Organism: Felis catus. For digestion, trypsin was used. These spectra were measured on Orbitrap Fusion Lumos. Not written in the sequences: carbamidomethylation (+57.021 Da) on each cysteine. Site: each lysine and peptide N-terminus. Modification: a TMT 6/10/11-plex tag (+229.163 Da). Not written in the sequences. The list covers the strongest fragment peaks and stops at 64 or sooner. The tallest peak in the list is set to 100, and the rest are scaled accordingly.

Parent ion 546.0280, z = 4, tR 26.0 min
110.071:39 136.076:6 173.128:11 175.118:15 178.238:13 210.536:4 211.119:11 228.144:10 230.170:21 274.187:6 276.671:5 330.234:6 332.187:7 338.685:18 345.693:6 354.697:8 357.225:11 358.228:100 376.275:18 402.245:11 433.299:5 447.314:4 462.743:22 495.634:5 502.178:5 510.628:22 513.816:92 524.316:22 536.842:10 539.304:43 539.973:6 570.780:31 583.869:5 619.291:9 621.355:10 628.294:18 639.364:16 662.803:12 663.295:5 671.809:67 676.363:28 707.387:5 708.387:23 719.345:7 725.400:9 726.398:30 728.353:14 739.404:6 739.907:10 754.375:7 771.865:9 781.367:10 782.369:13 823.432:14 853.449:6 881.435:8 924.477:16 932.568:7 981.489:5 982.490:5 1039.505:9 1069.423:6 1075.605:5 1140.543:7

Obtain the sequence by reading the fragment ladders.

Neutral mass 2180.083 Da (precursor m/z 546.0280, 4+).

For the y series, read from the C-terminus and start from water plus a proton (19.018):
y1 175.118: +156.100 = R
y2 274.187: +99.069 = V
y3 402.245: +128.058 = Q
y4 539.304: +137.059 = H
y5 676.363: +137.059 = H
y6 823.432: +147.069 = F
y7 924.477: +101.045 = T
y8 1039.505: +115.028 = D
y9 1140.543: +101.038 = T
Delta (MH+ - last y): 1040.55 = an unread stretch

Beginning at a proton (1.007), read the b ions from the N-terminus:
b1 358.228: +357.221 = Q with the terminal +229.16
b? 639.364: +281.136 = an unread stretch
b? 726.398: +87.034 = S

Across the two ladders, b 726.398 to the complement of y 1140.543: 315.16 = an unread stretch

From these steps alone: Q<gap 281.136>S<gap 315.16>TDTFHHQVR.

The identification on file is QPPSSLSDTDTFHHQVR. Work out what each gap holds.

PPS weighs 281.138, for the gap of 281.136.
LSD weighs 315.143, for the gap of 315.16.
The whole peptide comes to 2180.081 Da, against 2180.083 measured.

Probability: 99%
Interpreted peaks:
175.118  y1+ +R
274.187  y2+ +V
402.245  y3+ +Q
539.304  y4+ +H
676.363  y5+ +H
338.685  y5++
823.432  y6+ +F
924.477  y7+ +T
462.743  y7++
1039.505  y8+ +D
1140.543  y9+ +T
570.780  y9++
628.294  y10++ +D
671.809  y11++ +S
728.353  y12++ +L
771.865  y13++ +S
358.228  b1+ +Q
639.364  b4+ +PPS
726.398  b5+ +S
619.291  y10-H2O++
662.803  y11-H2O++
663.295  y11-NH3++
719.345  y12-H2O++
621.355  b4-H2O+
708.387  b5-H2O+
330.234  a1+
110.071  H immonium
230.170  tag ion